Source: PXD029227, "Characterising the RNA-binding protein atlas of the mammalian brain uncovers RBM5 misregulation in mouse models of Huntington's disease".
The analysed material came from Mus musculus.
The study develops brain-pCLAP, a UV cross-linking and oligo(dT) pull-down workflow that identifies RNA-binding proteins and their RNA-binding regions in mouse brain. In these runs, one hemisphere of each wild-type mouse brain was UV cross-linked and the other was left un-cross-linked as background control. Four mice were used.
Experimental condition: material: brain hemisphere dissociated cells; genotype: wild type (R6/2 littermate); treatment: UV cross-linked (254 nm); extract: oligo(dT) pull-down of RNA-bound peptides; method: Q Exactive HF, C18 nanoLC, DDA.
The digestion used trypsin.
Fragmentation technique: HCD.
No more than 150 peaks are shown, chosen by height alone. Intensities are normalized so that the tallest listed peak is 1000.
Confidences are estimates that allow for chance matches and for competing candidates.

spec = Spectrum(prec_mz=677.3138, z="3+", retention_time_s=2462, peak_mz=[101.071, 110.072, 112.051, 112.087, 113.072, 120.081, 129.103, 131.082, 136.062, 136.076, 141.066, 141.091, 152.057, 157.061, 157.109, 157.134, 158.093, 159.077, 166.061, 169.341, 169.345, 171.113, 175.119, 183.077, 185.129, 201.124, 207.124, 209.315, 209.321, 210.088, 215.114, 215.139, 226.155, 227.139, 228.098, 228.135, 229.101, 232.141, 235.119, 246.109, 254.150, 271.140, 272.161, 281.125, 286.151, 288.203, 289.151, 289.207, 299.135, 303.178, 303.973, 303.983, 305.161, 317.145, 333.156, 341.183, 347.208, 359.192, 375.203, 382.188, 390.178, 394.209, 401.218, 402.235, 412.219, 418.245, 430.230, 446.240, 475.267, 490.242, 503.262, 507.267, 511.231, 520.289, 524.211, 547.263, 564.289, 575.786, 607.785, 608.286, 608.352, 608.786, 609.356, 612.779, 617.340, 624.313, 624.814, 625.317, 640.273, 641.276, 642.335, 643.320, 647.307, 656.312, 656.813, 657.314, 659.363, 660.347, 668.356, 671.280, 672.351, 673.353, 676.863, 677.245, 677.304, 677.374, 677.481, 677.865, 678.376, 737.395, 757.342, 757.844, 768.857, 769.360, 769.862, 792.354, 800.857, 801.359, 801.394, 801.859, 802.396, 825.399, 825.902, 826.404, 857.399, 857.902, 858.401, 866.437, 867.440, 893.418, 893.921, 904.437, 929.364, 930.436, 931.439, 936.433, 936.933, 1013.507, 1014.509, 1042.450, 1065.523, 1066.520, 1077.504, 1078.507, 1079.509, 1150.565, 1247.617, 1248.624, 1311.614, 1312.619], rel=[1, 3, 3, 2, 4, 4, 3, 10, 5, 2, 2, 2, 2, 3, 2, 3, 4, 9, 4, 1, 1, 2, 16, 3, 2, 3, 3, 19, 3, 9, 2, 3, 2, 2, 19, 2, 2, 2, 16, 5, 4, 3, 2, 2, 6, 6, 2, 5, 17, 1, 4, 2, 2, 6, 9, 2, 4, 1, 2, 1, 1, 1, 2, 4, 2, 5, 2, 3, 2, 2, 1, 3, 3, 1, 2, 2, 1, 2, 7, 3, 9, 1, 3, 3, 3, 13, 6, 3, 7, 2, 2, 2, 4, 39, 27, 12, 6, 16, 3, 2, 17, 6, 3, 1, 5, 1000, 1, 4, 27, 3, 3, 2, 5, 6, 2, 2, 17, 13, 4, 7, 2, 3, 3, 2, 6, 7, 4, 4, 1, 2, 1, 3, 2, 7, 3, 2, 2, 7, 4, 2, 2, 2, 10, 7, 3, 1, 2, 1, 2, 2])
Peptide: ASSAISSDPHFEEPGPM(ox)VR
Certainty: confident
PTMs: oxidation on M17
Elemental formula: C86H132N24O31S
Mass error: -0.8 ppm
Cleavages seen: 12 of 18
Protein: Protein PRRC2A (Prrc2a, Q7TSC1)
Residues: 1519-1537
Order not shown by the fragments: A1-S2, S7-D8, P14-V18
Ion assignments: 110.072 = Imm-H, 112.087 = Imm-R-NH3, 120.081 = Imm-F, 131.082 = a2+, 141.066 = b2-H2O+, 157.109 = y1-H2O+, 157.134 = internal AI-CO, 158.093 = y1-NH3+, 159.077 = b2+, 175.119 = y1+, 185.129 = internal AI, 201.124 = internal IS, 207.124 = internal PH-CO, 228.098 = b3-H2O+, 229.101 = b3-H2O+ isotope, 235.119 = internal PH, 246.109 = b3+, 254.150 = internal SAI-H2O, 272.161 = internal SAI, 289.151 = a4+, 299.135 = b4-H2O+, 317.145 = b4+, 359.192 = internal SSAI, 382.188 = internal PHF, 402.235 = a5+, 412.219 = b5-H2O+, 430.230 = b5+, 511.231 = internal PHFE, 575.786 = y10-CH4SO++, 607.785 = y10++, 608.286 = y10++ isotope, 608.352 = y6-CH4SO+, 608.786 = y10++ 2nd isotope, 609.356 = y6-CH4SO+ isotope, 624.313 = y11-CH4SO++, 624.814 = y11-CH4SO++ isotope, 625.317 = y11-CH4SO++ 2nd isotope, 640.273 = internal PHFEE, 641.276 = internal PHFEE isotope, 647.307 = y11-H2O++, 656.312 = y11++, 656.813 = y11++ isotope, 657.314 = y11++ 2nd isotope, 672.351 = y6+, 673.353 = y6+ isotope, 737.395 = y7-CH4SO+, 757.342 = y13++, 757.844 = y13++ isotope, 768.857 = y14-CH4SO++, 769.360 = y14-CH4SO++ isotope, 769.862 = y14-CH4SO++ 2nd isotope, 800.857 = y14++, 801.359 = y14++ isotope, 801.394 = y7+, 801.859 = y14++ 2nd isotope, 802.396 = y7+ isotope, 825.399 = y15-CH4SO++, 825.902 = y15-CH4SO++ isotope, 826.404 = y15-CH4SO++ 2nd isotope, 857.399 = y15++, 857.902 = y15++ isotope, 858.401 = y15++ 2nd isotope, 866.437 = y8-CH4SO+, 867.440 = y8-CH4SO+ isotope, 904.437 = y17-CH4SO++, 930.436 = y8+, 931.439 = y8+ isotope, 936.433 = y17++, 936.933 = y17++ isotope, 1013.507 = y9-CH4SO+, 1014.509 = y9-CH4SO+ isotope, 1077.504 = y9+, 1078.507 = y9+ isotope, 1079.509 = y9+ 2nd isotope, 1150.565 = y10-CH4SO+, 1247.617 = y11-CH4SO+, 1248.624 = y11-CH4SO+ isotope, 1311.614 = y11+, 1312.619 = y11+ isotope